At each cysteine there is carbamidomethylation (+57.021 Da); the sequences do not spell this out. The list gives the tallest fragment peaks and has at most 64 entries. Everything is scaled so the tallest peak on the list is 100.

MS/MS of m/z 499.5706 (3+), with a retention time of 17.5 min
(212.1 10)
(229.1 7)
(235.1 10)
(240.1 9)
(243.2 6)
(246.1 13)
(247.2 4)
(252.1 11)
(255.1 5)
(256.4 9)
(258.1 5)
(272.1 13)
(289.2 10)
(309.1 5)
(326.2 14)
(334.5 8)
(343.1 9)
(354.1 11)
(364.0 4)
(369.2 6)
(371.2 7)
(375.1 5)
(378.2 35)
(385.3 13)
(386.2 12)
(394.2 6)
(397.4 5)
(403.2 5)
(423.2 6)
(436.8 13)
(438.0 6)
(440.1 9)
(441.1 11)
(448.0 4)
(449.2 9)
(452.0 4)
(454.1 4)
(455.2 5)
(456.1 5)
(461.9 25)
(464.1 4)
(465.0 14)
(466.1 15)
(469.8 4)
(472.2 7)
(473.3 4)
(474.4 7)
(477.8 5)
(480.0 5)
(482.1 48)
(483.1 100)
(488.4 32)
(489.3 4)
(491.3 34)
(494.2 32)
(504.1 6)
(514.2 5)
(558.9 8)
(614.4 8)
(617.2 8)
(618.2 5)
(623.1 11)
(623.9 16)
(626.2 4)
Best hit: NHEDEGK[+70.0419]LEEAR
Assignment confidence: high
Also possible: none close
Error: -0.2 ppm
Bonds covered: 5 of 11
Organism: Bacillus subtilis
Fragment annotation:
  246.1 y2
  617.2 y5
  436.8 y7^2+
  558.9 y9^2+
  252.1 b2
  441.1 b7^2+
  235.1 b2-17
  488.4 b8-18^2+

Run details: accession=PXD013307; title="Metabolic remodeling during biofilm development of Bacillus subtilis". The biological material was derived from Bacillus subtilis subsp. subtilis NCIB 3610 = ATCC 6051 = DSM 10. Sample details: strain: NCIB 3610; material: pellicle biofilm cells; time: 28 h. Digestion protease: trypsin. Peptides were fragmented with HCD. Fragment masses are of low resolution, good to about 0.5 m/z.